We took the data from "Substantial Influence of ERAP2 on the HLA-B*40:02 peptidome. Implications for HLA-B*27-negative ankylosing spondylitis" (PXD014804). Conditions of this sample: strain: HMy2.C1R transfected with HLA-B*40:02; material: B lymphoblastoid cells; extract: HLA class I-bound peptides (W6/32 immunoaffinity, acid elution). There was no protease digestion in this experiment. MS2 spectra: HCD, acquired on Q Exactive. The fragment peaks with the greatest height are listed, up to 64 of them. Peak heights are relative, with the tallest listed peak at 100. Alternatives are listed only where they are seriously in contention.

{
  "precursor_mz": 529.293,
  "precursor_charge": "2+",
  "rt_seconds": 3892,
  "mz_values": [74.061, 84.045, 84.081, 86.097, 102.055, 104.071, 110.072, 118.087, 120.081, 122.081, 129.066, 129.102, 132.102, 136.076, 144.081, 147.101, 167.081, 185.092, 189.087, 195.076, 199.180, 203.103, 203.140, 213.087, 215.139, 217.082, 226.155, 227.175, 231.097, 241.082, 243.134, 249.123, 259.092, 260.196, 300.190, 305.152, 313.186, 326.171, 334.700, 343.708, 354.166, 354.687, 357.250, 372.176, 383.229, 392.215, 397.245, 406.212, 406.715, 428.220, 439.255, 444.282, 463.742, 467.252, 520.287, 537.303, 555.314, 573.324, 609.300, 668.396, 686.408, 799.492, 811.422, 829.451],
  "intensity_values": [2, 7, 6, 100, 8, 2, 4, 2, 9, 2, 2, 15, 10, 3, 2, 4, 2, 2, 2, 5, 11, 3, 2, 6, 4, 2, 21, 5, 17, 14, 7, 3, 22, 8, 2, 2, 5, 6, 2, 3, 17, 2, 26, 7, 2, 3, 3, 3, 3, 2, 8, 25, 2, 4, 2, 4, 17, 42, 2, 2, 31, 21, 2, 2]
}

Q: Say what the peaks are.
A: y1 132.102 | y2 260.196 | y3 357.250 | y4 444.282 | y5 573.324 | y6 686.408 | y6(2+) 343.708 | y7 799.492 | b2 259.092 | b3 372.176 | b8(2+) 463.742 | y5-H2O 555.314 | y6-H2O 668.396 | y6-H2O(2+) 334.700 | b2-H2O 241.082 | b3-H2O 354.166 | b4-H2O 467.252 | a1 102.055 | a2 231.097 | precursor-H2O(2+) 520.287 | internal SP-H2O 167.081 | internal SP 185.092 | internal ES-CO 189.087 | internal LI-CO 199.180 | internal EL-CO 215.139 | internal ES 217.082 | internal PK 226.155 | internal LI 227.175 | internal EL 243.134 | internal SPK 313.186 | immonium E-H2O 84.045 | immonium K-NH3 84.081 | immonium L/I 86.097

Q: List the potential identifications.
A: EELIESPKL 0.99

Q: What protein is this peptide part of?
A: Protein SCAF11 (SCAF11, Q99590), residues 603 to 611.

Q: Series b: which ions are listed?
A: b2, b3 and b8.

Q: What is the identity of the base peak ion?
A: Peak m/z 86.097 -> immonium L/I: the immonium ion of leucine or isoleucine.

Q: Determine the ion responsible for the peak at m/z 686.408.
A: That's y6 at m/z 686.408, in other words the last 6 residues (IESPKL), charge 1+.